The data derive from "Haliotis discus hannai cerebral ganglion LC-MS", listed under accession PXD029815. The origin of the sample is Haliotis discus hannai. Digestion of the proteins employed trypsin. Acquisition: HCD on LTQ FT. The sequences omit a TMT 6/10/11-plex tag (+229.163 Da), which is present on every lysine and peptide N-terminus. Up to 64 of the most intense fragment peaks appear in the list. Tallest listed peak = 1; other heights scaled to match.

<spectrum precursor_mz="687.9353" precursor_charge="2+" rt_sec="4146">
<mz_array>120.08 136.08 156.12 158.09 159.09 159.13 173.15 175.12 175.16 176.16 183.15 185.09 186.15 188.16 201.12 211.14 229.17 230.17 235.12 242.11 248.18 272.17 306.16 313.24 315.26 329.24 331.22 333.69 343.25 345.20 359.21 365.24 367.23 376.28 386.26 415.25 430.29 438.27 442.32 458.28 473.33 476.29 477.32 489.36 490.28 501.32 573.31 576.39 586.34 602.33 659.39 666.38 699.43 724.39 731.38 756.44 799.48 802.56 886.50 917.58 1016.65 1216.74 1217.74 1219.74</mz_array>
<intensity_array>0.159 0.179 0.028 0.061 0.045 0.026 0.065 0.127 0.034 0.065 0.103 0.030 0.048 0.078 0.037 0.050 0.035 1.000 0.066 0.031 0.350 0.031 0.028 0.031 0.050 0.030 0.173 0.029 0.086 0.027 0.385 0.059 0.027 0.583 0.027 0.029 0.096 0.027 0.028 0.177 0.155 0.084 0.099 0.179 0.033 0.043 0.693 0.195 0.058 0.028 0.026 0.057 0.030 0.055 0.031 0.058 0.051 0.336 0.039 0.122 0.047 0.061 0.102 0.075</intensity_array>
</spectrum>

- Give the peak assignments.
  376.28: y(1) +K
489.36: y(2) +L
576.39: y(3) +S
802.56: y(5) +LL
917.58: y(6) +D
1016.65: y(7) +V
359.21: b(1) +E
458.28: b(2) +V
573.31: b(3) +D
799.48: b(5) +LL
886.50: b(6) +S
331.22: a(1)
430.29: a(2)
201.12: int. LS
230.17: tag ion

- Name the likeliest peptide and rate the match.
  EVDLLSLK 0.95

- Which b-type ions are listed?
  b1, b2, b3, b5 and b6.